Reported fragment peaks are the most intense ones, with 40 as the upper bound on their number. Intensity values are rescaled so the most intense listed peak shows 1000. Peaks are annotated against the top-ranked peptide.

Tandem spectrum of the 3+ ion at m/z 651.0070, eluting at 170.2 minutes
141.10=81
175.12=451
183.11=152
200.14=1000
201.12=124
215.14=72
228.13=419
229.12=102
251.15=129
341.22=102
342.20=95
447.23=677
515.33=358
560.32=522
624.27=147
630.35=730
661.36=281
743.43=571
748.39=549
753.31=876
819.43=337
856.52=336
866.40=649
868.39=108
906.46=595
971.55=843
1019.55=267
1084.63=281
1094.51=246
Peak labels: y1 = 175.12 | y4 = 447.23 | y5 = 560.32 | y6 = 661.36 | y7 = 748.39 | y8 = 819.43 | y9 = 906.46 | y10 = 1019.55 | b2 = 228.13 | b3 = 341.22 | a2 = 200.14 | LS-H2O internal = 183.11 | LS internal = 201.12 | TL internal = 215.14
Putative IDs:
* NILESC(+45.99)LLLSASTLGNTR [0.99]
Modifications: methylthio (MMTS) blocking on C6
Monoisotopic mass: 1949.9914 Da
Error: +4.0 ppm
Share of listed intensity explained: 50%
Backbone bonds with an ion: 10 of 17
From protein: Nucleolar protein 9 (NOP9, P47077)
Organism: Saccharomyces cerevisiae
Neutral mass: 1949.999 Da

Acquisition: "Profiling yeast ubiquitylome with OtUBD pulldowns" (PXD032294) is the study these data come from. Sample species: Saccharomyces cerevisiae. Experimental condition: material: whole cell lysate, affinity pulldown eluate; medium: YPD; time: mid-exponential phase. Peptides were generated by digestion with trypsin. Run on Q Exactive.